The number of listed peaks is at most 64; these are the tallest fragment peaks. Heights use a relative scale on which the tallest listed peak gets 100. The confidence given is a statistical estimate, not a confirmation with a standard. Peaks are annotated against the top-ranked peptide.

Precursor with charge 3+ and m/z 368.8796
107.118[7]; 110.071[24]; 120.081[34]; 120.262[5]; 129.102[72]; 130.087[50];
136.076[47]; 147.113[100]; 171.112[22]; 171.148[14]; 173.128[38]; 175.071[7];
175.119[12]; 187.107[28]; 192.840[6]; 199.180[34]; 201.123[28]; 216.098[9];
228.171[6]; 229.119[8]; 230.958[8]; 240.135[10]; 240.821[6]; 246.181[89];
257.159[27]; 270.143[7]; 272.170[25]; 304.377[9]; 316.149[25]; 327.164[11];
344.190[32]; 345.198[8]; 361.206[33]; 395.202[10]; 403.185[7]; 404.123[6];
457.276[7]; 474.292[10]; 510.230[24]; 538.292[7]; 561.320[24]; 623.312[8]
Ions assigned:
  120.08 b2-H2O++
  129.10 y1-H2O
  130.09 y1-NH3
  147.11 y1
  173.13 internal-SL-CO
  175.07 internal-SS
  201.12 internal-SL
  216.10 internal-QS
  228.17 y2-H2O
  229.12 internal-LD
  240.14 b2-NH3
  246.18 y2
  257.16 b2
  316.15 internal-SLD
  327.16 b3-NH3
  344.19 b3
  361.21 y3
  457.28 b4
  474.29 y4
  561.32 y5
Interpretation: KQSLSSLDVK - secure
Elemental formula: C47H85N13O17 | Calculated mass: 1103.6186 Da | Mass error: -1.5 ppm | Bonds covered: 8 of 9 | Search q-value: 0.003 | Protein: Phosphoglycerate kinase (PCOR1329_LOCUS20722, A0ABN9RH77) | Residues: 7-16 | Order taken from the database: K1-Q2

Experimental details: Sample source (organism): Prorocentrum donghaiense. Sample details: material: cells (field phytoplankton); setting: coastal sea, dinoflagellate bloom area; extract: tryptic peptides, high-pH reversed-phase fraction. Protein digestion was performed with trypsin. Fragmentation by HCD; spectra measured on Q Exactive HF.